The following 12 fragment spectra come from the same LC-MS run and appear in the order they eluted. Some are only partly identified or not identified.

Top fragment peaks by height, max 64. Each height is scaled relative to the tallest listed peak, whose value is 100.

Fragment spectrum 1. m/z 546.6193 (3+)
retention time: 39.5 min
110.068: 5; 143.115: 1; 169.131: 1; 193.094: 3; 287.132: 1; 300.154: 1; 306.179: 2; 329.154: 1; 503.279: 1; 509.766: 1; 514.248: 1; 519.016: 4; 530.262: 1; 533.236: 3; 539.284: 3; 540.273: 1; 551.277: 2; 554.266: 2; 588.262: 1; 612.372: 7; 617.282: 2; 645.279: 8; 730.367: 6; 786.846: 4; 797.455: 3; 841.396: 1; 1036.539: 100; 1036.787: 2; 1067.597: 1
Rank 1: RGDVC[+57.0215]GPVNAPPTVAK
Confidence: 90%
Close rivals: nothing close
Mods: carbamidomethylation on C5
Precursor mass error: +0.3 ppm
Matched intensity: 14%
Bonds covered: 5 of 15
Fragment assignments:
- b3, 329.15
- b5, 588.26
- y6, 612.37
- a6, 617.28
- b6, 645.28
- y8, 797.46
- b8, 841.40

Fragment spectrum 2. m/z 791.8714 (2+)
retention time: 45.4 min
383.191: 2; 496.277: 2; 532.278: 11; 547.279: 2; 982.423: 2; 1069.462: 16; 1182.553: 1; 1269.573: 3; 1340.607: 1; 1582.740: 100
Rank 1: ELASISNDTDYQAR
Confidence: 90%
Close rivals: nothing close
Mods: none
Precursor mass error: +0.7 ppm
Matched intensity: 91%
Bonds covered: 5 of 13
Fragment assignments:
- b4-H2O, 383.19
- b5-H2O, 496.28
- y8, 982.42
- y9, 1069.46
- y10, 1182.55
- y11, 1269.57
- y12, 1340.61
- precursor, 1582.74

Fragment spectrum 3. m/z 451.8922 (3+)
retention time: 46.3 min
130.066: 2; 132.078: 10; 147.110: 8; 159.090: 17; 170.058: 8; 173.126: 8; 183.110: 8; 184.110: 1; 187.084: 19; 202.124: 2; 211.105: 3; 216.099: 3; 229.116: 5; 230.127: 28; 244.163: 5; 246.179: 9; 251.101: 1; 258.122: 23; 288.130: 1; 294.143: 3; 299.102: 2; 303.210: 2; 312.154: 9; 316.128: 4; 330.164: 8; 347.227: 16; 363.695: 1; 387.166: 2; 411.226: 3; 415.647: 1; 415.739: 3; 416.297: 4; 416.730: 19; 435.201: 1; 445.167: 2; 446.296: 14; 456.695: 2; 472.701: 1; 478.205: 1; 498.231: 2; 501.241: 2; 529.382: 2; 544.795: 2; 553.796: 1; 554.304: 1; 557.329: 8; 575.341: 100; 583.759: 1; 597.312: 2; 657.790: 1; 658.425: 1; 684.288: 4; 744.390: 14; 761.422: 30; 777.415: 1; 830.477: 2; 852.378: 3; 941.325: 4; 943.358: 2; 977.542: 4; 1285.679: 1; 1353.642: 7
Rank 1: C[+57.0215]SEFGDEIIKR
Confidence: 90%
Close rivals: nothing close
Mods: carbamidomethylation on C1
Precursor mass error: +11.3 ppm
Matched intensity: 6%
Bonds covered: 7 of 10
Fragment assignments:
- y7(2+), 415.74
- y3, 416.30
- y4, 529.38
- y9-H2O(2+), 544.80
- y9(2+), 553.80
- y10(2+), 597.31
- y5, 658.43
- y7, 830.48
- y8, 977.54
- precursor, 1353.64

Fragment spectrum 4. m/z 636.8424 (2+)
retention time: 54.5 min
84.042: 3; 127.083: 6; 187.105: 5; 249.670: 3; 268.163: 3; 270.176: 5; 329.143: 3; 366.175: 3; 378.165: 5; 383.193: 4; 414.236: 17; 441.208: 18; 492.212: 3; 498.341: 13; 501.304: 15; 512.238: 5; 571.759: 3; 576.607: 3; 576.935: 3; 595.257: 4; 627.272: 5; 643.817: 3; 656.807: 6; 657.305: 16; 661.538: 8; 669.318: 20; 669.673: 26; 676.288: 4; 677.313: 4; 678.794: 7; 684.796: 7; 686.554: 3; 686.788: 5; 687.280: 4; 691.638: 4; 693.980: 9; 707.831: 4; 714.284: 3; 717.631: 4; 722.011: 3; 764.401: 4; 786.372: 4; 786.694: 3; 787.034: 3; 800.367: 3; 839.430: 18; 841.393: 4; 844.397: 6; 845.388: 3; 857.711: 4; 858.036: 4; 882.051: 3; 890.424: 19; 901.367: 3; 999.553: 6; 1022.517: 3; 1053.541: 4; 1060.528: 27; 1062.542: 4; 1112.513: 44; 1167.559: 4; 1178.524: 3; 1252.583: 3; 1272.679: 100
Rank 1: VLGIDASEIAER
Confidence: 90%
Close rivals: nothing close
Mods: none
Precursor mass error: -1.5 ppm
Matched intensity: 28%
Bonds covered: 3 of 11
Fragment assignments:
- b3, 270.18
- y8, 890.42
- y10, 1060.53
- precursor, 1272.68

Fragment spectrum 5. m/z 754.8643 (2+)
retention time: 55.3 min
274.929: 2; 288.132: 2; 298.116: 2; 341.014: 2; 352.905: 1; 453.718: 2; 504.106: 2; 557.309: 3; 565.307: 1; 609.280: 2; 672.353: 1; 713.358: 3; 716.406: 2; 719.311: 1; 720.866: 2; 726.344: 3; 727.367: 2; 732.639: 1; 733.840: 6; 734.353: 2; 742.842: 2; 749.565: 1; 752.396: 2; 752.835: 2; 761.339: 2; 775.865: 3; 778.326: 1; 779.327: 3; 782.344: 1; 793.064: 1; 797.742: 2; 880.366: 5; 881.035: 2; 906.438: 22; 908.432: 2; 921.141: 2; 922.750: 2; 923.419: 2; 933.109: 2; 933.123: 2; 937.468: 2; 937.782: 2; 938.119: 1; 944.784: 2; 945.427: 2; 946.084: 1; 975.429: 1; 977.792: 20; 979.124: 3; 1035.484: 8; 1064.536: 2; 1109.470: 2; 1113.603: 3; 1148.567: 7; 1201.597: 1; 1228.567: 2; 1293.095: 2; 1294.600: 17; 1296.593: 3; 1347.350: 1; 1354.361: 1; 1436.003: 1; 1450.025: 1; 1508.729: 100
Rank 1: TIDDQEIEQYVR
Confidence: 90%
Close rivals: nothing close
Mods: none
Precursor mass error: -0.9 ppm
Matched intensity: 41%
Bonds covered: 3 of 11
Fragment assignments:
- y4, 565.31
- y8, 1064.54
- y10, 1294.60
- precursor, 1508.73

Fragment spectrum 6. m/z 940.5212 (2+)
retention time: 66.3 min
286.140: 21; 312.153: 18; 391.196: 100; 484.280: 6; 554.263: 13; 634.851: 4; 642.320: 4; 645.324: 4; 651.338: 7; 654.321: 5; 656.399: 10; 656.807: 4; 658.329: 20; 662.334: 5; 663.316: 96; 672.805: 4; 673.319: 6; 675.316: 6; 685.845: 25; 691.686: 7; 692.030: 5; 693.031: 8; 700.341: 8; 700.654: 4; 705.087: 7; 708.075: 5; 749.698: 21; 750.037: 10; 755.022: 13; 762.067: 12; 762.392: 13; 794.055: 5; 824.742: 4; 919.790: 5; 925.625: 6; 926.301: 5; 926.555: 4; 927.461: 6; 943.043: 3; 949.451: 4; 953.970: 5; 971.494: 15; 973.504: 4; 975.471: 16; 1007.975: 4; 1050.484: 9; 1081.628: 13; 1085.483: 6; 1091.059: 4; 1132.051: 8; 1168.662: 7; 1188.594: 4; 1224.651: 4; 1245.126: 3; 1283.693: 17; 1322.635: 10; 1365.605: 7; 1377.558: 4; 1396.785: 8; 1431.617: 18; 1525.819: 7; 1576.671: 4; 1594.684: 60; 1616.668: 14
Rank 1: IGAIEIDSPNLTPEAVLK
Confidence: 90%
Close rivals: nothing close
Mods: none
Precursor mass error: -1.3 ppm
Matched intensity: 9%
Bonds covered: 6 of 17
Fragment assignments:
- b5, 484.28
- y6, 656.40
- y10, 1081.63
- y11, 1168.66
- b12, 1224.65
- y12, 1283.69
- y13, 1396.79
- y14, 1525.82

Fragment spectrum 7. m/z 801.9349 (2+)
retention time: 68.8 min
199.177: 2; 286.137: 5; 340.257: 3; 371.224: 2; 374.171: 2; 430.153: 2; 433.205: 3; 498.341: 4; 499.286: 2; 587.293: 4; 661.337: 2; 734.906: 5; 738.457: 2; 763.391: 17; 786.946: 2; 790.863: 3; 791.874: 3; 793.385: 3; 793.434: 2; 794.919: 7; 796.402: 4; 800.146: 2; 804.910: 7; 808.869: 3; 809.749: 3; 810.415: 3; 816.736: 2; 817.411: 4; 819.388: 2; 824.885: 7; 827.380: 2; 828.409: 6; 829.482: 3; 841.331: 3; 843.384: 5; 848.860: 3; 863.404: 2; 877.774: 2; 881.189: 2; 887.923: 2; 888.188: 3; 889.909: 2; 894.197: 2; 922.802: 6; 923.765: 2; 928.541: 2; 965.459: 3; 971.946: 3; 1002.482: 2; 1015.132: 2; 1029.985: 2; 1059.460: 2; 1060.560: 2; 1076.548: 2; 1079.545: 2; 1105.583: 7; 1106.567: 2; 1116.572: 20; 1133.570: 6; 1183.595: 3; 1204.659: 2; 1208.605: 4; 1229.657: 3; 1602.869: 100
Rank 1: IGDIVNNTFMPIIR
Confidence: 90%
Close rivals: nothing close
Mods: none
Precursor mass error: -2.9 ppm
Matched intensity: 38%
Bonds covered: 4 of 13
Fragment assignments:
- b3, 286.14
- y4, 498.34
- precursor-NH3(2+), 793.43
- b8-NH3, 810.42
- y9, 1105.58
- y10, 1204.66
- precursor, 1602.87

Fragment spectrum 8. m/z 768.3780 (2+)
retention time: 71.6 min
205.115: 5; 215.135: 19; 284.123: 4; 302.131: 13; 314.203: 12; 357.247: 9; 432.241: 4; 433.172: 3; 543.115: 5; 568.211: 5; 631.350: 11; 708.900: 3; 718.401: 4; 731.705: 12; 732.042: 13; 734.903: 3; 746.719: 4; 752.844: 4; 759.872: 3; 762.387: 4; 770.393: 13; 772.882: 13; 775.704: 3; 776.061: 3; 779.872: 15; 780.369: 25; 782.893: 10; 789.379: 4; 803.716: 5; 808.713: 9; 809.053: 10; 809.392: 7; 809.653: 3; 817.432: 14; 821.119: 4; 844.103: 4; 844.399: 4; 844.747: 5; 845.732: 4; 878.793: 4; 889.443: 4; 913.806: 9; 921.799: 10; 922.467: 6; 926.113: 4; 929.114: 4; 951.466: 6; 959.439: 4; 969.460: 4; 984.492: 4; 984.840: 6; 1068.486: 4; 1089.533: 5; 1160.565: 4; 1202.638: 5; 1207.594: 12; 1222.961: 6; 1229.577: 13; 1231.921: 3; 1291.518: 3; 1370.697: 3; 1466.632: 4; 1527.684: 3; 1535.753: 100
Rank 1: FDIDEVWGTALNR
Confidence: 90%
Close rivals: nothing close
Mods: none
Precursor mass error: -0.1 ppm
Matched intensity: 28%
Bonds covered: 3 of 12
Fragment assignments:
- y6, 631.35
- precursor-NH3(2+), 759.87
- y7, 817.43
- y10, 1160.57
- b11-H2O, 1229.58
- y12-H2O, 1370.70
- precursor, 1535.75

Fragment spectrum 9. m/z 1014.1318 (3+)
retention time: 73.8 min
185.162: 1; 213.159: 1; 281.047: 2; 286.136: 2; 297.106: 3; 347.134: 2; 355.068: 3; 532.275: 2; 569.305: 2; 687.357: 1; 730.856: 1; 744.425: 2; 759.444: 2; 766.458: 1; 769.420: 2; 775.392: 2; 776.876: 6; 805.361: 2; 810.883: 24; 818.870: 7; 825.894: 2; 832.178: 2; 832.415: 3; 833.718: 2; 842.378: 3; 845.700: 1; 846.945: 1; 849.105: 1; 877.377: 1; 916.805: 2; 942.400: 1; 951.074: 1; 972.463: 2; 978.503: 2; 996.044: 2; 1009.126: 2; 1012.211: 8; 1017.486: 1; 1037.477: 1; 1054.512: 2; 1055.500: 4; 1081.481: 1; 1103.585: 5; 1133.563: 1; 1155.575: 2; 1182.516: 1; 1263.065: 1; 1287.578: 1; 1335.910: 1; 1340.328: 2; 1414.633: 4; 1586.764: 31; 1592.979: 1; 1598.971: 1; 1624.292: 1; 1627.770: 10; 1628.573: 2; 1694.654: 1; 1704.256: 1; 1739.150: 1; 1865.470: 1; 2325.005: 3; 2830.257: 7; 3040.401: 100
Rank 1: VLSDTSLYVESFYHNFEEPSEFTGSR
Confidence: 60%
Close rivals: nothing close
Fragment assignments:
- a2, 185.16
- b2, 213.16
- b9, 978.50
- y18(2+), 1081.48
- y21(2+), 1263.07
- y24(2+), 1414.63
- y19, 2325.01

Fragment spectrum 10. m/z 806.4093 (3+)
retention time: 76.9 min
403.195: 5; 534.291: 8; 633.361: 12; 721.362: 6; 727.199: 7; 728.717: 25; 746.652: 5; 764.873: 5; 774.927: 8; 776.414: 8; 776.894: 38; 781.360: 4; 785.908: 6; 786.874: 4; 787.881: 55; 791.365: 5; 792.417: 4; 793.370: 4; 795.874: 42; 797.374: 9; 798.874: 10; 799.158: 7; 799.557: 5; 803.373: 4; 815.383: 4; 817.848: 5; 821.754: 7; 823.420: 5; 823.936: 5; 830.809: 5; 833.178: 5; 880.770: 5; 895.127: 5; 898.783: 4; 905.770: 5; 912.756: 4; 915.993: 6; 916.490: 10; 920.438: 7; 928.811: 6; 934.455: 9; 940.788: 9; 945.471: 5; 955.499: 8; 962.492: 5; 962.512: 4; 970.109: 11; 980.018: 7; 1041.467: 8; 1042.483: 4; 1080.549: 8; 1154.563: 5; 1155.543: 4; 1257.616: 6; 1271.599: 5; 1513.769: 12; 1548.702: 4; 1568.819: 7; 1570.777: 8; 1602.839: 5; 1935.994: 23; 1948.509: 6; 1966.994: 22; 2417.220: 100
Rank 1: ESELQEVVQLVGYDALPDREK
Confidence: 60%
Close rivals: nothing close
Fragment assignments:
- b7-H2O, 797.37
- b7, 815.38
- y16(2+), 915.99
- y16(2+) iso1, 916.49
- y17(2+), 980.02
- y14, 1602.84
- precursor, 2417.22

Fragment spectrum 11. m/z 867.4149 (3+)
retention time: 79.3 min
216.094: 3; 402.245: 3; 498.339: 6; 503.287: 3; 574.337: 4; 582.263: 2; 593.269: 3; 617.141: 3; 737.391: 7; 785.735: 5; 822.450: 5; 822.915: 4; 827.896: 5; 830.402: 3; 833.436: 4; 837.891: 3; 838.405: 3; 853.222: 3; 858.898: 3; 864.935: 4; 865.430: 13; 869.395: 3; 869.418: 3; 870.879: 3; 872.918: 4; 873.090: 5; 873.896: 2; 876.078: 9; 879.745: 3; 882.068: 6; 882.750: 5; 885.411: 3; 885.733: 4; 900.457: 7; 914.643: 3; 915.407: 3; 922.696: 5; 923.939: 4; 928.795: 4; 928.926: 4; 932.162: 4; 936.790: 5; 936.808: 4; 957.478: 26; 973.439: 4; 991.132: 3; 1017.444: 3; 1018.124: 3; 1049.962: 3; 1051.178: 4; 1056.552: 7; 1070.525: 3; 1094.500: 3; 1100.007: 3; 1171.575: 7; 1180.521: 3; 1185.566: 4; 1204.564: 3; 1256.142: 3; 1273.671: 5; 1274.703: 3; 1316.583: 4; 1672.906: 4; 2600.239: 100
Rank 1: TNVEGQGEIQEMIDVGYYATGLGR
Confidence: 90%
Close rivals: nothing close
Mods: none
Precursor mass error: +0.2 ppm
Matched intensity: 47%
Bonds covered: 10 of 23
Fragment assignments:
- b2, 216.09
- y4, 402.25
- y5, 503.29
- y6, 574.34
- y7, 737.39
- y15-H2O(2+), 827.90
- y8, 900.46
- y9, 957.48
- y10, 1056.55
- y20-NH3(2+), 1070.53
- y11, 1171.58
- b12, 1316.58
- precursor, 2600.24

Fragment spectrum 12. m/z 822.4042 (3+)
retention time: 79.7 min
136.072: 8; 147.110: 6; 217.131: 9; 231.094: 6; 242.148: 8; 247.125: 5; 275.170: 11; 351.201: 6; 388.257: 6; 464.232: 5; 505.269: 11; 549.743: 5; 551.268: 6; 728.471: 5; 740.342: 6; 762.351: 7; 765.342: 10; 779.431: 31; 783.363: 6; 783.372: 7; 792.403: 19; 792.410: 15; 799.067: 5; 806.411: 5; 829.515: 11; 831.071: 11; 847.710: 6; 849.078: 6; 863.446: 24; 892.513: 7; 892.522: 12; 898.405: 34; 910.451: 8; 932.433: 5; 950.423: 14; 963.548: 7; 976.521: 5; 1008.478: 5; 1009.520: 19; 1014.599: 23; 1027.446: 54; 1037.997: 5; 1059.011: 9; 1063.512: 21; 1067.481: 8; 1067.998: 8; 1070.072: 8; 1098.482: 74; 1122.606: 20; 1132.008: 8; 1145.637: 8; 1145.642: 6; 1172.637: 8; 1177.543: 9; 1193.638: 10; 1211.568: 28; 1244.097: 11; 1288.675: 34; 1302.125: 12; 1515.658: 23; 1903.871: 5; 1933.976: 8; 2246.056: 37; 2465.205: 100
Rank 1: IQETLTDDNFPNTIAGAISWMK
Confidence: 90%
Close rivals: nothing close
Mods: none
Precursor mass error: -1.5 ppm
Matched intensity: 27%
Bonds covered: 8 of 21
Fragment assignments:
- y1, 147.11
- b2, 242.15
- y3, 464.23
- y4, 551.27
- y7, 792.41
- y8, 863.45
- b8-H2O, 898.41
- y17-NH3(2+), 932.43
- y9, 976.52
- b10, 1177.54
- y12, 1288.68
- precursor, 2465.21

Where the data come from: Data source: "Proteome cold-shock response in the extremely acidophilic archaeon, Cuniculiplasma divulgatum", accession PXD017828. Taxonomy: Cuniculiplasma divulgatum. The study asks how the acidophilic archaeon Cuniculiplasma divulgatum responds to a short cold shock. Triplicate exponential cultures grown at 37 °C were split; one half was placed at 0 °C for 3 h while the other half stayed at 37 °C, and intracellular proteomes were compared by label-free quantification. Recorded for this sample: strain: S5 (JCM 30642T); material: cells; medium: modified DSMZ medium 88. The protein sample was treated with trypsin for digestion.